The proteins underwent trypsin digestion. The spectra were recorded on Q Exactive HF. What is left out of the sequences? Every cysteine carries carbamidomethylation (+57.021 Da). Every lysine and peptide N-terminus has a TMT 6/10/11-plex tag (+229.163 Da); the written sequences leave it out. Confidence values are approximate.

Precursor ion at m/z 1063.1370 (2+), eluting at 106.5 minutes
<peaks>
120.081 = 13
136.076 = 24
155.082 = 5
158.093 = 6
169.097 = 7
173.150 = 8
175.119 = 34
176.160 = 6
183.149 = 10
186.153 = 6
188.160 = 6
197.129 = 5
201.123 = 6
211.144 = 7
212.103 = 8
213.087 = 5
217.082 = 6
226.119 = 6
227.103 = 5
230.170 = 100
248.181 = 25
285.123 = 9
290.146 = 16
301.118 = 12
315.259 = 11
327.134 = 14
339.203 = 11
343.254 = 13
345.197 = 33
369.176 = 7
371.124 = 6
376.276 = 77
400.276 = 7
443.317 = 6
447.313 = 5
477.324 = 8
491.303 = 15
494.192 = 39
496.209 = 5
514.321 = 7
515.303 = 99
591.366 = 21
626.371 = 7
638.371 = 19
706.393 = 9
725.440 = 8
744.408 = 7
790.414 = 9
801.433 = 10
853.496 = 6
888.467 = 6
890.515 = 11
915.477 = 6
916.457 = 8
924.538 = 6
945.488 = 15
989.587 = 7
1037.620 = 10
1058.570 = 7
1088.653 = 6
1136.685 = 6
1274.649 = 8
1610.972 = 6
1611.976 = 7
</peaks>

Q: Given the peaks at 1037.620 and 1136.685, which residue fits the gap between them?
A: The two peaks differ by 99.065; this matches valine (V), residue mass 99.068.

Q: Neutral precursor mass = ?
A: The calculation (m/z − 1.00728) × 2 returns 2124.259 Da.

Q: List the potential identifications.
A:
1) IGDPIQALVVAIDNTK, 99%

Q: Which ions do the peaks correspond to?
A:
y1 +K	376.276
y2 +T	477.324
y3 +N	591.366
y4 +D	706.393
y6 +AI	890.515
y7 +V	989.587
y8 +V	1088.653
y13	1610.972
b1 +I	343.254
b2 +G	400.276
b3 +D	515.303
b5 +PI	725.440
b6 +Q	853.496
b7 +A	924.538
b8 +L	1037.620
b9 +V	1136.685
a1	315.259
PIQ internal	339.203
cleaved tag	230.170
y13 M+1	1611.976

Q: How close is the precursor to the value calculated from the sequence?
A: The deviation from the calculated m/z of 1063.1353 is +1.6 ppm.

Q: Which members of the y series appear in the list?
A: y1, y2, y3, y4, y6, y7, y8 and y13.

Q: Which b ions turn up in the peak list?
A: b1, b2, b3, b5, b6, b7, b8 and b9.

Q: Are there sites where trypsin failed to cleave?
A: None present.